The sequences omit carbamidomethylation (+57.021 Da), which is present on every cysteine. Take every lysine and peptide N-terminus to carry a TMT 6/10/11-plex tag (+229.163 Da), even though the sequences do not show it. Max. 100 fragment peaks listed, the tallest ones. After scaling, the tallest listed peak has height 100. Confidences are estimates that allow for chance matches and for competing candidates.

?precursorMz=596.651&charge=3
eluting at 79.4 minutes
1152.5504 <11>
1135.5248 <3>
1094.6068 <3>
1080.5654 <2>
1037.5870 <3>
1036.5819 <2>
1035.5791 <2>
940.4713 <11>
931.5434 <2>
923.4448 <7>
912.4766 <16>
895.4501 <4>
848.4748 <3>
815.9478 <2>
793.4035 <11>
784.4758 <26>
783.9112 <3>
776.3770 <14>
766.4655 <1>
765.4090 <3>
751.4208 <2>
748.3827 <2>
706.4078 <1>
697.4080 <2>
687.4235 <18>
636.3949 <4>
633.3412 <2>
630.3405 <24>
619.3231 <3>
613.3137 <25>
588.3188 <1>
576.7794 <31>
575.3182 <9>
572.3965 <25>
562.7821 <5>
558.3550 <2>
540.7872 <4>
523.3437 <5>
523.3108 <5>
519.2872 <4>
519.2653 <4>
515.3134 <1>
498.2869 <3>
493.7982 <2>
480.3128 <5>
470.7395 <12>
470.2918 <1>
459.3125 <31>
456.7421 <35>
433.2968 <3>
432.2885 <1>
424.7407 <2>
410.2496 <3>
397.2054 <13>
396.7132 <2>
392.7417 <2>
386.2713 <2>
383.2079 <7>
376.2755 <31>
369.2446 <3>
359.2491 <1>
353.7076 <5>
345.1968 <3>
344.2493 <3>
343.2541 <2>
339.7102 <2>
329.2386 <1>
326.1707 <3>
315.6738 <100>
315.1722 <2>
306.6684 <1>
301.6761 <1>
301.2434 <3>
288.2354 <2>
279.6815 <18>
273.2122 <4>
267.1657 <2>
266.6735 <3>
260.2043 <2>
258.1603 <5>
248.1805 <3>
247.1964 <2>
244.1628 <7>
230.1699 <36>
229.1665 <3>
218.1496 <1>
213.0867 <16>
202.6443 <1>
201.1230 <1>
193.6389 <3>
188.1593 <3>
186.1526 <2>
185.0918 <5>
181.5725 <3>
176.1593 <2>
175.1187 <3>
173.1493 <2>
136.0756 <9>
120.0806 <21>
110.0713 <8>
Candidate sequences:
* REDYFPDLM[+15.9949]K - 0.99
Modified residues: oxidation on M9
Calculated monoisotopic mass: 1786.9330 Da
Bond coverage: 9 of 9
Measured neutral mass: 1786.931 Da
Residues the ladder does not order: none
Ions assigned: F immonium 120.0806, Y immonium 136.0756, int. PD-CO 185.0918, b1++ 193.6389, int. PD 213.0867, intact tag 230.1699, b2++ 258.1603, b3-H2O++ 306.6684, b3++ 315.6738, int. PDL 326.1707, y1-NH3 359.2491, y1 376.2755, b1 386.2713, y5-CH4SO++ 392.7417, b4++ 397.2054, y5++ 424.7407, y2-CH4SO 459.3125, b5++ 470.7395, b2-NH3 498.2869, b2 515.3134, b6++ 519.2653, y2 523.3108, y3-CH4SO 572.3965, p-CH4SO+++ 575.3182, b7++ 576.7794, b3-NH3 613.3137, b3 630.3405, y3 636.3949, y4-CH4SO 687.4235, y4 751.4208, a4 765.4090, b4-NH3 776.3770, y5-CH4SO 784.4758, b4 793.4035, y5 848.4748, a5 912.4766, b5-NH3 923.4448, y6-CH4SO 931.5434, b5 940.4713, y7-CH4SO 1094.6068, b7-NH3 1135.5248, b7 1152.5504

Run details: The sample derives from Mus musculus. Sample details: strain: C57BL/6J background; material: hippocampus; time: postnatal day 20; extract: total proteome (phospho-enrichment flow-through), high-pH reversed-phase fraction; tmt mix: 5 control and 5 Ndr1/2 double knockout hippocampi; fraction: high-pH fraction 4. Proteolytic enzyme: trypsin. The instrument was Orbitrap Eclipse, and the fragmentation method was HCD.